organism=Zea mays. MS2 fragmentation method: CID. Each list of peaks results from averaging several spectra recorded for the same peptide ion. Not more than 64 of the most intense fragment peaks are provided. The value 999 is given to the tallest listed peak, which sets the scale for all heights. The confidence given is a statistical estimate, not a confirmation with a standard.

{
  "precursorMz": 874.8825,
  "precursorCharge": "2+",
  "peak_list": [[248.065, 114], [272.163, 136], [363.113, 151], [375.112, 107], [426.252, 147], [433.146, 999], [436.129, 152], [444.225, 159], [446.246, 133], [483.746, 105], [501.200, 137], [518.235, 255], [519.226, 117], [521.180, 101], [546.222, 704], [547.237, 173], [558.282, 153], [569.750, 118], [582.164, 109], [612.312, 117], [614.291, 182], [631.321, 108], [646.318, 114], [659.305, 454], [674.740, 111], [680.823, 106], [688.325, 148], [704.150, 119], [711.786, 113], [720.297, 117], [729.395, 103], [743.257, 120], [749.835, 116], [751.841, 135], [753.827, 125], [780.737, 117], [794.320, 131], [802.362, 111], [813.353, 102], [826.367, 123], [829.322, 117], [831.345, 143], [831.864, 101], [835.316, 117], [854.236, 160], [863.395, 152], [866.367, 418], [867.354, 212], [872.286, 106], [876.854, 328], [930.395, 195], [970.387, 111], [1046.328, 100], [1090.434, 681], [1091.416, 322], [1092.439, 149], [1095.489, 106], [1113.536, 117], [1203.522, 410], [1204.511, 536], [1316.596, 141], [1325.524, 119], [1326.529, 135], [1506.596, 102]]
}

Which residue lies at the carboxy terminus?
Lysine (K).

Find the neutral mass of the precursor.
Applying (m/z − 1.00728) × 2 yields 1747.750 Da.

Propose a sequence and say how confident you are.
SC[Carbamidomethyl]NAIIC[Carbamidomethyl]ENENEPAK
Confidence: 0.99

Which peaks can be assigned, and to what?
* 433.146 = b4
* 546.222 = b5
* 1090.434 = y9
* 1204.511 = y10 isotope
* 659.305 = b6
* 866.367 = p-NH3 2+
* 1203.522 = y10
* 518.235 = a5
* 930.395 = y8
* 444.225 = y4
* 558.282 = y5
* 831.345 = y14 2+
* 1316.596 = y11
* 248.065 = b2
* 631.321 = a6

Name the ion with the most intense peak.
That peak, m/z 433.146, is b4: the first 4 residues (SCNA), charge 1+.

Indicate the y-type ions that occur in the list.
y4, y5, y8, y9, y10, y11 and y14.

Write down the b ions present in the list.
b2, b4, b5 and b6.

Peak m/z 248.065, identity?
The ion observed at m/z 248.065 is b2. It represents the first 2 residues (SC), charge 1+.